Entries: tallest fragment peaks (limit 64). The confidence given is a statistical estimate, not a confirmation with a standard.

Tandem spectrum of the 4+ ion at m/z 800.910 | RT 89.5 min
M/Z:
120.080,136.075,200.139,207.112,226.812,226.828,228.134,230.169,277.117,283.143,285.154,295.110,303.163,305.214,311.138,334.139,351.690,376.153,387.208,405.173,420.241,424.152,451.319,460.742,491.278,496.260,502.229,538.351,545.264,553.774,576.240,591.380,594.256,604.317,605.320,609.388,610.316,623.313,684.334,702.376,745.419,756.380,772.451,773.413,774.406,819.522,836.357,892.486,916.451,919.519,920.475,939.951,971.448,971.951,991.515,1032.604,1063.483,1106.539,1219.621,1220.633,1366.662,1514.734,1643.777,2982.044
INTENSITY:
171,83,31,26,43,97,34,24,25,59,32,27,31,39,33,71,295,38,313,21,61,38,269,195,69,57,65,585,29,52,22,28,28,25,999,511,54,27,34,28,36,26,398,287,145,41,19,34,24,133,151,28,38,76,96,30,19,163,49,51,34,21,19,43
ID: (tmtpro)-DANPAFADLM(ox)FEQNGLNLFYASK(tmtpro), 0.99
Bond coverage: 16 of 22 | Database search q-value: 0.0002 | From protein: Major outer membrane protein (Bd0427, Q6MQN4) | Residues: 102-124 | Protein's organism: Bdellovibrio bacteriovorus | Precursor neutral mass: 3199.611 Da
Explained peaks:
ion	m/z
b3	605.320
y2	538.351
y3	609.388
y4	772.451
b5	773.413
y1	451.319
imm F	120.080
b8	1106.539
b6	920.475
y5	919.519
b7	991.515
imm Y	136.075
internal FAD	334.139
b2	491.278
internal PAFAD	502.229
b1	420.241
internal FY-CO	283.143
b9 isotope	1220.633
b9	1219.621
whole tag	305.214
internal M(ox)FE	424.152
internal DLM(ox)	376.153
a5	745.419
a6	892.486
internal LN	228.134
b10	1366.662
internal FY	311.138
internal NGL	285.154
internal LN-CO	200.139
y6	1032.604
y3-H2O	591.380
b4	702.376
internal M(ox)F	295.110
b5-NH3	756.380
internal FE	277.117
internal FEQ	405.173

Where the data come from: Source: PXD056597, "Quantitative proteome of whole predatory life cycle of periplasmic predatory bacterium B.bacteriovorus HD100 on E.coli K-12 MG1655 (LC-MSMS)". Taxon: Bdellovibrio bacteriovorus HD100. The sample: strain: HD100 and K-12 MG1655; material: cell pellet; genotype: wild type; medium: Ca/HEPES buffer. The proteins were cleaved with trypsin. Which instrument? Orbitrap Fusion Lumos.